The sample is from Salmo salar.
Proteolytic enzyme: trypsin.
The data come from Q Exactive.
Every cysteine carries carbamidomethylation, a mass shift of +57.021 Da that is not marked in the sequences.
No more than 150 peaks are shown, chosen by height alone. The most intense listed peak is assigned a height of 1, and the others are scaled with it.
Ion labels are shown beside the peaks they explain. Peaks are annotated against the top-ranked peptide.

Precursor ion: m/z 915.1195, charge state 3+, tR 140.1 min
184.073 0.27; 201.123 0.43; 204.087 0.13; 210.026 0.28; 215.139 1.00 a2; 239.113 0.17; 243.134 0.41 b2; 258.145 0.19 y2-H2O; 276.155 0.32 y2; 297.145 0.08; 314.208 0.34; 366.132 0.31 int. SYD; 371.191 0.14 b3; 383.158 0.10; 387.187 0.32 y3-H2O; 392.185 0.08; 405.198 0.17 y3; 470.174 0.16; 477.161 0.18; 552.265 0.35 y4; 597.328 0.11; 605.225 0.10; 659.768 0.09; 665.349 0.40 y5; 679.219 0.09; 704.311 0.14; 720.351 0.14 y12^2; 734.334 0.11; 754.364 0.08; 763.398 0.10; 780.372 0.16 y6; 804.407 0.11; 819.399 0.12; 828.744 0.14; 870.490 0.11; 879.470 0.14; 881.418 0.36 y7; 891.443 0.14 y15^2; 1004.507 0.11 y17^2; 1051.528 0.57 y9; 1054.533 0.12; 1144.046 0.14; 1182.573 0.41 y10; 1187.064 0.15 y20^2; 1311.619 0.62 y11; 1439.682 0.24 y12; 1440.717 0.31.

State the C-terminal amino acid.
K = lysine.

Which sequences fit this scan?
- LEQSYDLIDNLKEMGLTDLFEEK | 0.99

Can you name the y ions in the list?
y2, y3, y4, y5, y6, y7, y9, y10, y11, y12, y15, y17 and y20.

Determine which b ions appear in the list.
b2 and b3.